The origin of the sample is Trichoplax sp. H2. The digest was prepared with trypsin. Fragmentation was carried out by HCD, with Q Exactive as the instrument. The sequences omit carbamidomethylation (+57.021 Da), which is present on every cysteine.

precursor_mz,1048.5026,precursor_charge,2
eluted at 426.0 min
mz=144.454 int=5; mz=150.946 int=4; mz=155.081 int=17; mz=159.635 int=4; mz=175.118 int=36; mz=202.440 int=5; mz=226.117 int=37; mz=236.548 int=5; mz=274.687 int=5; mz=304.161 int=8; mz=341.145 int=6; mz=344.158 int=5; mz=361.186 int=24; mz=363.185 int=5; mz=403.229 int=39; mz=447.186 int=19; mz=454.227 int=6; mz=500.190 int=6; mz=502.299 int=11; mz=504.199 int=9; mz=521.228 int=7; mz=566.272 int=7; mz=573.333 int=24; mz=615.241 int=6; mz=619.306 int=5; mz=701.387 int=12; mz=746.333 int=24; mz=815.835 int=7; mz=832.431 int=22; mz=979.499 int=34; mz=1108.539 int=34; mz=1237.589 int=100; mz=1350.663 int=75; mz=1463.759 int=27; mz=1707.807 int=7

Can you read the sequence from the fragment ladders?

The 2+ precursor at m/z 1048.5026 corresponds to a neutral mass of 2094.991 Da.

Take water plus a proton (19.018) as the start and read the y series from the C-terminus:
y1 175.118: +156.100 = R
y2 304.161: +129.043 = E
y3 403.229: +99.068 = V
y4 502.299: +99.070 = V
y5 573.333: +71.034 = A
y6 701.387: +128.054 = Q
y7 832.431: +131.044 = M
y8 979.499: +147.068 = F
y9 1108.539: +129.040 = E
y10 1237.589: +129.050 = E
y11 1350.663: +113.074 = L/I
y12 1463.759: +113.096 = L/I
From the last y ion up to MH+: 632.24 = a stretch that the mass alone does not identify

b ladder, starting at 1.007 for a proton, read from the N-terminus:
b2 155.081: +154.074 = a gap, perhaps G + P
b3 226.117: +71.036 = A
b(n) 746.333: +520.216 = a stretch that the mass alone does not identify

Given the precursor mass, the b ion at 226.117 and the y ion at 1463.759 break bonds that are 407.13 apart: a stretch that the mass alone does not identify

What the steps support is [gap 154.074]A[gap 407.13]LLEEFMQAVVER; they leave the rest open. Leu and Ile weigh the same, so both are written L.

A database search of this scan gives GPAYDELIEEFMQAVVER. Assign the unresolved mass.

The gap of 154.074 is GP, calculated 154.074.
The gap of 407.13 is YDE, calculated 407.133.
Its calculated mass is 2094.993 Da, and the precursor gives 2094.991.

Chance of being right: 0.99
Peak assignments: 155.08 = b2, 175.12 = y1, 226.12 = b3, 304.16 = y2, 403.23 = y3, 447.19 = internal PAYD, 502.30 = y4, 573.33 = y5, 615.24 = b6-18, 701.39 = y6, 746.33 = b7, 832.43 = y7, 979.50 = y8, 1108.54 = y9, 1237.59 = y10, 1350.66 = y11, 1463.76 = y12, 1707.81 = y14